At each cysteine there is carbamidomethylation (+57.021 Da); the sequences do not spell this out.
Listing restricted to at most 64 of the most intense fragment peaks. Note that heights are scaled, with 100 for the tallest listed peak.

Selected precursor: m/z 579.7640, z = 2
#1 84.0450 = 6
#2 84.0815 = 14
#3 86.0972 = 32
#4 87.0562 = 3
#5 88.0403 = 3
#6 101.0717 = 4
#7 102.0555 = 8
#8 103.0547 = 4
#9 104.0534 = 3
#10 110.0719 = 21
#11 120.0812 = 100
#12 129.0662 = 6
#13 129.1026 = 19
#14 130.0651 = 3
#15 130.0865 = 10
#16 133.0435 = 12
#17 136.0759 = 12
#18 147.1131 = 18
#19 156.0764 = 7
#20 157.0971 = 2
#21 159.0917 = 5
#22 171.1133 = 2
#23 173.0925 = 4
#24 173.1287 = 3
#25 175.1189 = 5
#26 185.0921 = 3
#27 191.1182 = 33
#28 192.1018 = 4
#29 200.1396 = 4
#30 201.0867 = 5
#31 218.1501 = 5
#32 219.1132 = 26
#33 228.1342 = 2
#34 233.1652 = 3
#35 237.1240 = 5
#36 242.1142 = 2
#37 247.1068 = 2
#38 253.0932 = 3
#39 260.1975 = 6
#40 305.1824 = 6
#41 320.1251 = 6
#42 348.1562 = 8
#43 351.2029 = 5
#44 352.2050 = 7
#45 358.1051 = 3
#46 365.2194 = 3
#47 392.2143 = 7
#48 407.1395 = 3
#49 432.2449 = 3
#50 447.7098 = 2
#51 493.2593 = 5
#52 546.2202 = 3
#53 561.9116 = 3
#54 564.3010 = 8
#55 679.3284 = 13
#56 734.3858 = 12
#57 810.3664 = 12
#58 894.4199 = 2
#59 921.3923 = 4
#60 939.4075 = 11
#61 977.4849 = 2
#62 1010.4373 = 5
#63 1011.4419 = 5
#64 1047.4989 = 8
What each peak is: immonium E-H2O = 84.0450; immonium K-NH3 = 84.0815; immonium D = 88.0403; immonium E = 102.0555; immonium M = 104.0534; immonium F = 120.0812; y1-H2O = 129.1026; y1-NH3 = 130.0865; y1 = 147.1131; int. AT = 173.0925; a2 = 191.1182; y2-H2O = 200.1396; int. AE = 201.0867; y2 = 218.1501; b2 = 219.1132; y3 = 305.1824; b3 = 348.1562; y4 = 392.2143; y5 = 493.2593; y6 = 564.3010; y7 = 679.3284; y8 = 810.3664; y9-H2O = 921.3923; y9 = 939.4075
Shortlist:
  FAEMDATSSAK via the M+1 peak, 90%
  YTCPSGQFAK, 5%
Modified residues: none; Formula: C48H76N12O19S; Calculated mass: 1156.5070 Da; Matched intensity: 60%; Backbone bonds with an ion: 9 of 10; Observed mass: 1157.513 Da (M+1 peak); Residues the ladder does not order: F1-A2

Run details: Proteins were cut into peptides with trypsin. The peptide ions were fragmented by HCD.